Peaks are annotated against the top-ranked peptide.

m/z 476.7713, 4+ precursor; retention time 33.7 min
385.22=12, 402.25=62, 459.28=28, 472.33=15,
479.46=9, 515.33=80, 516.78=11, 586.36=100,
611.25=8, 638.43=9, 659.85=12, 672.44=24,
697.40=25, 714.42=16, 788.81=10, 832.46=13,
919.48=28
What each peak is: 385.22 y3-NH3, 402.25 y3, 515.33 y4, 586.36 y5, 659.85 b12++, 697.40 y6-NH3, 714.42 y6, 832.46 b7, 919.48 b8
Likeliest peptide: FKKDEAISIGTQALNLR (confidence 0.90)
Mods: none
Elemental formula: C84H142N24O26
Mass error: +1.8 ppm
Intensity explained: 75%
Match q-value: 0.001
Observed mass: 1903.056 Da
Stretches of unproven order: F1-I7, I9-T11, N15-R17

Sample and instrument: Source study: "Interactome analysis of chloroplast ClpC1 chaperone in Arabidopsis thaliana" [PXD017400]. The sample derives from Arabidopsis thaliana. Sample conditions: material: rosette leaf, StrepTactin affinity eluate. Digestion of the proteins employed trypsin. Measurements were performed with Q Exactive as the instrument.